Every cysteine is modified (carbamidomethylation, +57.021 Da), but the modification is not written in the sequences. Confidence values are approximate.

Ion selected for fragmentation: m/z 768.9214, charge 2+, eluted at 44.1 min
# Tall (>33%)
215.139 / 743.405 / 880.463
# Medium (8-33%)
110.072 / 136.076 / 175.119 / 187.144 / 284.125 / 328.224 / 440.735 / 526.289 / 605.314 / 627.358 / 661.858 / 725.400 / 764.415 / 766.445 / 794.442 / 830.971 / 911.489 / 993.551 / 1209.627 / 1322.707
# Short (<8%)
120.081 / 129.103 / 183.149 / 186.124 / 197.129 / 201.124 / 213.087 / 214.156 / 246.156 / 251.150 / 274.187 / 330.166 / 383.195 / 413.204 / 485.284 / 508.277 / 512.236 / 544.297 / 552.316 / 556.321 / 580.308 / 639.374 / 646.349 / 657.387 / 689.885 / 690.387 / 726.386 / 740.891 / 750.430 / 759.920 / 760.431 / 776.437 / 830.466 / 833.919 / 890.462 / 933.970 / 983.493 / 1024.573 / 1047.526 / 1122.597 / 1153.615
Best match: TLLSELHPGTLAER
Confidence: 99%
Mods: none; Elemental formula: C67H113N19O22; Calculated mass: 1535.8308 Da; Bond coverage: 8 of 13; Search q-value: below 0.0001; Measured neutral mass: 1535.828 Da
Annotated peaks: 175.119 = y1, 646.349 = y6, 743.405 = y7, 880.463 = y8, 440.735 = y8^2, 993.551 = y9, 1122.597 = y10, 1209.627 = y11, 605.314 = y11^2, 1322.707 = y12, 661.858 = y12^2, 215.139 = b2, 328.224 = b3, 544.297 = b5, 657.387 = b6, 794.442 = b7, 725.400 = y7-18, 726.386 = y7-17, 197.129 = b2-18, 526.289 = b5-18, 639.374 = b6-18, 776.437 = b7-18, 187.144 = a2, 766.445 = a7, 759.920 = prec-18^2, 201.124 = int(LS), 251.150 = int(LH), 330.166 = int(LSE), 110.072 = imm(H)

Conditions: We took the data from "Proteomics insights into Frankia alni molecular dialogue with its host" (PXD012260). Sampled organism(s): Frankia alni ACN14a. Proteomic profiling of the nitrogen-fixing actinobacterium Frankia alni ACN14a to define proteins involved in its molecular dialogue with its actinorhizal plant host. Experimental condition: strain: ACN14a. Proteins were cut into peptides with trypsin. Acquired on Q Exactive.